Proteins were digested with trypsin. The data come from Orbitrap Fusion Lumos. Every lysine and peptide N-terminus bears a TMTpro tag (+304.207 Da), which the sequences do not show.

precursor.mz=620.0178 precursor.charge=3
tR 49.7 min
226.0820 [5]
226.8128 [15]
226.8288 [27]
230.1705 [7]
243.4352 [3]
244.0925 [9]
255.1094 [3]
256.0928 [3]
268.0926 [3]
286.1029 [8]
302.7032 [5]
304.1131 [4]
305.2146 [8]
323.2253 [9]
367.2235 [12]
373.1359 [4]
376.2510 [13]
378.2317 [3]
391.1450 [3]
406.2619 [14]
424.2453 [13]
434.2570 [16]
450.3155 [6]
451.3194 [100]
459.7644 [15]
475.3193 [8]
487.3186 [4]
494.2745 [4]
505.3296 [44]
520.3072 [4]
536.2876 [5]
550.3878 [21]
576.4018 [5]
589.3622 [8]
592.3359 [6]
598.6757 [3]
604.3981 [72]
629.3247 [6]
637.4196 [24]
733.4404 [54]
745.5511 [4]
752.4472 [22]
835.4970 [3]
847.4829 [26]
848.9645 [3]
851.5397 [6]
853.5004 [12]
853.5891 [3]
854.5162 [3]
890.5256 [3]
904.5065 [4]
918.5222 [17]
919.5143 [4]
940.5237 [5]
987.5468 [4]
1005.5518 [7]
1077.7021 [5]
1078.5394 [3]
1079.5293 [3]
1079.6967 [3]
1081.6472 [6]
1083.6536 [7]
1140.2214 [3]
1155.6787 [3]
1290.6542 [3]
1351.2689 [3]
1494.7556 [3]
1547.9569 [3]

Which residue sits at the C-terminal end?
Lysine, written K.

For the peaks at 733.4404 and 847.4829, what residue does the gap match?
It works out to 114.0425, which fits asparagine (N) (residue mass 114.0429).

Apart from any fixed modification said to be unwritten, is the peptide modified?
No, none.

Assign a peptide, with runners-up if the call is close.
TVVENASTDSVK
Conf.: very high, 99%
Runners-up: none found

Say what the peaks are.
226.0820 (internal EN-H2O); 244.0925 (internal EN); 286.1029 (internal STD-H2O); 304.1131 (internal STD); 305.2146 (tag ion); 391.1450 (internal STDS); 406.2619 (b1); 451.3194 (y1); 487.3186 (b2-H2O); 505.3296 (b2); 550.3878 (y2); 576.4018 (a3); 604.3981 (b3); 637.4196 (y3); 733.4404 (b4); 752.4472 (y4); 847.4829 (b5); 853.5004 (y5); 890.5256 (a6); 918.5222 (b6); 940.5237 (y6); 987.5468 (b7-H2O); 1005.5518 (b7); 1290.6542 (b10-H2O)

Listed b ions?
b1, b2, b3, b4, b5, b6 and b7.